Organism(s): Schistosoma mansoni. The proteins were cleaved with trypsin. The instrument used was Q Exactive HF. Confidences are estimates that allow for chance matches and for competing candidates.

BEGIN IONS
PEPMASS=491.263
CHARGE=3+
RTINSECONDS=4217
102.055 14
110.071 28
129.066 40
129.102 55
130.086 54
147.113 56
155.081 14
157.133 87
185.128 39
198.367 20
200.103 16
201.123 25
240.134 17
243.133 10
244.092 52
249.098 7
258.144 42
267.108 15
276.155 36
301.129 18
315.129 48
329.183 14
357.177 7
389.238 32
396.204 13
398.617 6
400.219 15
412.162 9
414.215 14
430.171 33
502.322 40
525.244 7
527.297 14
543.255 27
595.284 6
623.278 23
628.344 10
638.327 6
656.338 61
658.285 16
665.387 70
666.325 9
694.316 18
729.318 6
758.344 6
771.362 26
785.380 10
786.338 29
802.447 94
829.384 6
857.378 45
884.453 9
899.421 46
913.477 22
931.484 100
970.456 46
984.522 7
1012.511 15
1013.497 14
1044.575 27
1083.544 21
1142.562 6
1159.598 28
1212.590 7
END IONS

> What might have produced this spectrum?
IAGADIEHYLLEK, 99%

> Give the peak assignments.
- 102.055: immonium E
- 110.071: immonium H
- 129.066: AG internal
- 129.102: y1-H2O
- 130.086: y1-NH3
- 147.113: y1
- 157.133: a2
- 185.128: b2
- 200.103: AGA internal
- 243.133: IE internal
- 244.092: GAD internal
- 249.098: EH-H2O internal
- 258.144: y2-H2O
- 267.108: EH internal
- 276.155: y2
- 301.129: HY internal
- 315.129: AGAD internal
- 357.177: GADI internal
- 389.238: y3
- 412.162: EHY-H2O internal
- 414.215: HYL internal
- 430.171: EHY internal
- 502.322: y4
- 527.297: HYLL internal
- 543.255: IEHY internal
- 665.387: y5
- 802.447: y6
- 913.477: y7-H2O
- 931.484: y7
- 970.456: b9
- 1044.575: y8
- 1083.544: b10
- 1142.562: y9-NH3
- 1159.598: y9

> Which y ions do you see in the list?
y1, y2, y3, y4, y5, y6, y7, y8 and y9.

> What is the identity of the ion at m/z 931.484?
It is y7 at m/z 931.484: the last 7 residues (EHYLLEK), charge 1+.

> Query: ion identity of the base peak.
At m/z 931.484 the ion is y7, which denotes the last 7 residues (EHYLLEK), charge 1+.

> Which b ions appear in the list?
b2, b9 and b10.